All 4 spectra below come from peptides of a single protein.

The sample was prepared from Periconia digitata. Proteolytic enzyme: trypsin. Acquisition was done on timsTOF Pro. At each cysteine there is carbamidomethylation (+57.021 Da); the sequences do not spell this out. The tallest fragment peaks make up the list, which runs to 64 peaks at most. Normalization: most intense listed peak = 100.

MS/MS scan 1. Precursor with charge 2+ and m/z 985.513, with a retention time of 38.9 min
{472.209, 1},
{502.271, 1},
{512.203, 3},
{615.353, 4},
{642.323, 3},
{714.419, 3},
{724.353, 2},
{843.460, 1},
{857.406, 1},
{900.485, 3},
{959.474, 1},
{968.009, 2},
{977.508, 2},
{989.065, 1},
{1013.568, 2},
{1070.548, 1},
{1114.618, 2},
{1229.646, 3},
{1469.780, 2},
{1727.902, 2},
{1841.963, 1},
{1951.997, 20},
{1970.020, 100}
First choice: QNTQGLVDTLGEVLNNVR
Estimated confidence: 99%
Assignments: 472.21 [b4], 502.27 [y4], 512.20 [b5-17], 615.35 [y5], 642.32 [b6], 714.42 [y6], 724.35 [b7-17], 843.46 [y7], 900.49 [y8], 1013.57 [y9], 1070.55 [b10], 1114.62 [y10], 1229.65 [y11], 1727.90 [y16], 1841.96 [y17], 1970.02 [parent]

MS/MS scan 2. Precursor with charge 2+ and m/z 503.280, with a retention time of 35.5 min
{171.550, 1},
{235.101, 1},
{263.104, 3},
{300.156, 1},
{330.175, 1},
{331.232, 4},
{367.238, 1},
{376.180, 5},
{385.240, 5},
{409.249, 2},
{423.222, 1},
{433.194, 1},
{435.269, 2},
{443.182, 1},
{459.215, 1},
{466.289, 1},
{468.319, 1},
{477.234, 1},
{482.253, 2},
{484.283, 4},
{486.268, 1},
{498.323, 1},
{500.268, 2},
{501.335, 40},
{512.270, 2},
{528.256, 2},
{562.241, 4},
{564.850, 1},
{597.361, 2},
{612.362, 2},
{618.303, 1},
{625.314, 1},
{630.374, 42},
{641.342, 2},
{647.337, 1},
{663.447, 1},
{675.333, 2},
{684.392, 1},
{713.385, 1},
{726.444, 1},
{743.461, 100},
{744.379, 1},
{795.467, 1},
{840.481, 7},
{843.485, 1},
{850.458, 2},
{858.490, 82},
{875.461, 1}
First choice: FDLEGILAK
Estimated confidence: 99%
Assignments: 263.10 [b2], 300.16 [internal-LEG], 331.23 [y3], 376.18 [b3], 501.34 [y5], 562.24 [b5], 612.36 [y6-18], 630.37 [y6], 647.34 [a6], 675.33 [b6], 726.44 [y7-17], 743.46 [y7], 840.48 [y8-18], 858.49 [y8]

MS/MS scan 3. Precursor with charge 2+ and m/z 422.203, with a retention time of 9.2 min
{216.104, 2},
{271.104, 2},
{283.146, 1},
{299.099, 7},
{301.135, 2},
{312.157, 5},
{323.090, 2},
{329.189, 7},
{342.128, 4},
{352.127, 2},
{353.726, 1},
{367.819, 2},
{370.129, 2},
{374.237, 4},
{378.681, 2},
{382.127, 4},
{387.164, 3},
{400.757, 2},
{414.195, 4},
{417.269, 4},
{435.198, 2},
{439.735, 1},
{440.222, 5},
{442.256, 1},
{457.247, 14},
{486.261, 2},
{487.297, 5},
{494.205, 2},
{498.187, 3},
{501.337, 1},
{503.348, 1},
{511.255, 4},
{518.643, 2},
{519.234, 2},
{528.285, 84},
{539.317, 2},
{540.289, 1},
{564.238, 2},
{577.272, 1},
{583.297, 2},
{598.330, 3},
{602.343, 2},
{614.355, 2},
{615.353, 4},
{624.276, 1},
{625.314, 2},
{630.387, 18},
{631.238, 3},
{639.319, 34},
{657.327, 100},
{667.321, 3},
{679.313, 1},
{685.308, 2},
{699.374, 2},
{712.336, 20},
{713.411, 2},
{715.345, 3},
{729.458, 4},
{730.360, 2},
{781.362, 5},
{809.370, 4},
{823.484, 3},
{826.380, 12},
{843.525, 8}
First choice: WEAQPGR
Estimated confidence: 99%
Assignments: 329.19 [y3], 387.16 [b3], 440.22 [y4-17], 457.25 [y4], 511.26 [y5-17], 528.29 [y5], 639.32 [y6-18], 657.33 [y6]

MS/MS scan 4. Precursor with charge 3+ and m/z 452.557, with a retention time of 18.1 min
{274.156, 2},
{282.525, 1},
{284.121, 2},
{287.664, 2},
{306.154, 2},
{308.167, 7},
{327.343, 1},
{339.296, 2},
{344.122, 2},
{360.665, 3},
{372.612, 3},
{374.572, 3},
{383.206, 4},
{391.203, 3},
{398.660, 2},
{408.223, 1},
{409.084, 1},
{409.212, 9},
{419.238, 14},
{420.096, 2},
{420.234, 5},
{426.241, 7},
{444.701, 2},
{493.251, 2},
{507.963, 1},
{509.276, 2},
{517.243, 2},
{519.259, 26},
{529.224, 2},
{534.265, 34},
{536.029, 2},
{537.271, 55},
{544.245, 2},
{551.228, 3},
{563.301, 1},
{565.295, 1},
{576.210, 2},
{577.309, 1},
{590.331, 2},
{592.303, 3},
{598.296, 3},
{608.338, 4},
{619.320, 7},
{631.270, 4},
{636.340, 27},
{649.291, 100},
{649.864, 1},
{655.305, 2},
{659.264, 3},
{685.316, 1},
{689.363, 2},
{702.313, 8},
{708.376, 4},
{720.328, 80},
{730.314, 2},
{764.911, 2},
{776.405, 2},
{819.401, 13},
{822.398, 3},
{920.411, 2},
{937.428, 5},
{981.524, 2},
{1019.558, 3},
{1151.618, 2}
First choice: AHVTQVADDIMR
Estimated confidence: 99%
Assignments: 306.15 [y2], 308.17 [b3], 360.67 [y6(2+)], 391.20 [b4-18], 409.21 [b4], 419.24 [y3], 509.28 [a5], 517.24 [y4-17], 519.26 [b5-18], 534.27 [y4], 537.27 [b5], 619.32 [b6-17], 631.27 [y5-18], 636.34 [b6], 649.29 [y5], 689.36 [b7-18], 702.31 [y6-18], 720.33 [y6], 819.40 [y7], 822.40 [b8], 920.41 [b9-17], 937.43 [b9]

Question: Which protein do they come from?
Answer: FAD-binding FR-type domain-containing protein (PDIGIT_LOCUS5382, A0A9W4XKY4).

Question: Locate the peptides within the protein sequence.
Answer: AHVTQVADDIMR (441-452), WEAQPGR (460-466), QNTQGLVDTLGEVLNNVR (612-629), FDLEGILAK (638-646).

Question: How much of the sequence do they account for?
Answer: 7%, that is 46 of 693 residues.